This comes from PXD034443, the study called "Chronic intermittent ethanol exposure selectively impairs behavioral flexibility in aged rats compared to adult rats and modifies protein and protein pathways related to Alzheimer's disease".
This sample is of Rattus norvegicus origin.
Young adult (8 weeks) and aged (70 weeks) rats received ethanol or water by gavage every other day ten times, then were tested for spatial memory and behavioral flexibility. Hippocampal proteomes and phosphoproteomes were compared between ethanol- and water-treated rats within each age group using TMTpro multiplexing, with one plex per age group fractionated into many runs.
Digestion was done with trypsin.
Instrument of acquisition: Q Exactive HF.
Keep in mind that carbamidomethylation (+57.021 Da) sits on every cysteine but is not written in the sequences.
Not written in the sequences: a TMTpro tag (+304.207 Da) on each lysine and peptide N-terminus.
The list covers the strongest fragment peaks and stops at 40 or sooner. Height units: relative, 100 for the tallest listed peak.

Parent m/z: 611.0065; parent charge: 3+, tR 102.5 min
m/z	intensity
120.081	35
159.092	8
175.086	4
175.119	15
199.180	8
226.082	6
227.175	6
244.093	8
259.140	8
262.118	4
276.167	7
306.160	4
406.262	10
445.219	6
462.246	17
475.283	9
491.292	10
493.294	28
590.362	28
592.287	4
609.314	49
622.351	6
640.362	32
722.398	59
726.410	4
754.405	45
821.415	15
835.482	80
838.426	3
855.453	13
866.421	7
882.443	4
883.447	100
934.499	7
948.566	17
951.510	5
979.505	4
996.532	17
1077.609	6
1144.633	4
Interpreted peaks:
| m/z | ion |
|---|---|
| 120.081 | F immonium |
| 159.092 | W immonium |
| 175.119 | y1 |
| 199.180 | IL-28 internal |
| 226.082 | NE-18 internal |
| 227.175 | IL internal |
| 244.093 | NE internal |
| 259.140 | y2-17 |
| 262.118 | FN internal |
| 276.167 | y2 |
| 406.262 | b1 |
| 445.219 | y3-17 |
| 462.246 | y3 |
| 475.283 | b2-18 |
| 493.294 | b2 |
| 592.287 | y4-17 |
| 609.314 | y4 |
| 622.351 | b3-18 |
| 640.362 | b3 |
| 722.398 | y5 |
| 726.410 | a4 |
| 754.405 | b4 |
| 835.482 | y6 |
| 855.453 | a5 |
| 866.421 | b5-17 |
| 883.447 | b5 |
| 948.566 | y7 |
| 979.505 | b6-17 |
| 996.532 | b6 |
| 1077.609 | y8 |
Suggested sequence: TSFNEILLFWTR
ID confidence: almost certain, 99%
Theoretical neutral mass: 1830.0001 Da | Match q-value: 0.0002 | Protein match: C-reactive protein (Crp, P48199) | Neutral mass: 1829.998 Da